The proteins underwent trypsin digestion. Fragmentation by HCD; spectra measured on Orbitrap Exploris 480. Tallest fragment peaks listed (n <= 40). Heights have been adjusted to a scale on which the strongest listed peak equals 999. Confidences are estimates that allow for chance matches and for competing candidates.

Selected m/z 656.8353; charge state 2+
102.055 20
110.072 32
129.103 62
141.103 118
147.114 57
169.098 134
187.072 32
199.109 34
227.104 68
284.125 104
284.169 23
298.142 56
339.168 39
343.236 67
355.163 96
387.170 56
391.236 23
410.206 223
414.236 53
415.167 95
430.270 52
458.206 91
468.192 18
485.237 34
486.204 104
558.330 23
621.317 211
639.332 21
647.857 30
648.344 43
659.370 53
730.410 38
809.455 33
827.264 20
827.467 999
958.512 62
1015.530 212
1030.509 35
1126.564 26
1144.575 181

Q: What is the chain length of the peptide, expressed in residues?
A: It has 13 residues.

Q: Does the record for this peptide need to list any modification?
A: No.

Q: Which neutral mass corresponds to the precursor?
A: (m/z − 1.00728) × 2 = 1311.656 Da.

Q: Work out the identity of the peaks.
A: 147.114 (y1); 343.236 (y3); 430.270 (y4); 558.330 (y5); 659.370 (y6); 730.410 (y7); 827.467 (y8); 414.236 (y8²⁺); 958.512 (y9); 1015.530 (y10); 1144.575 (y11); 621.317 (y12²⁺); 169.098 (b2); 298.142 (b3); 355.163 (b4); 486.204 (b5); 129.103 (y1-H2O); 809.455 (y8-H2O); 1126.564 (y11-H2O); 468.192 (b5-H2O); 141.103 (a2); 458.206 (a5); 187.072 (internal EG); 199.109 (internal PE-CO); 227.104 (internal PE); 284.125 (internal PEG); 415.167 (internal PEGM); 485.237 (internal PATQS); 102.055 (Imm-E)

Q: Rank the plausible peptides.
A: APEGMPATQSPVK
Confidence: very high
Could also be: n/a

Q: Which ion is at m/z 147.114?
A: m/z 147.114: y1, the last residue (K), charge 1+.

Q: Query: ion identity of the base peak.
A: mz=827.467; ion=y8; description=the last 8 residues (PATQSPVK), charge 1+

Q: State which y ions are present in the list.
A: y1, y3, y4, y5, y6, y7, y8, y9, y10, y11 and y12.

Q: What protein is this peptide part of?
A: Cytochrome C (C3Y92_19135, A0A4P6I5A3, Solidesulfovibrio carbinolicus), residues 36 to 48.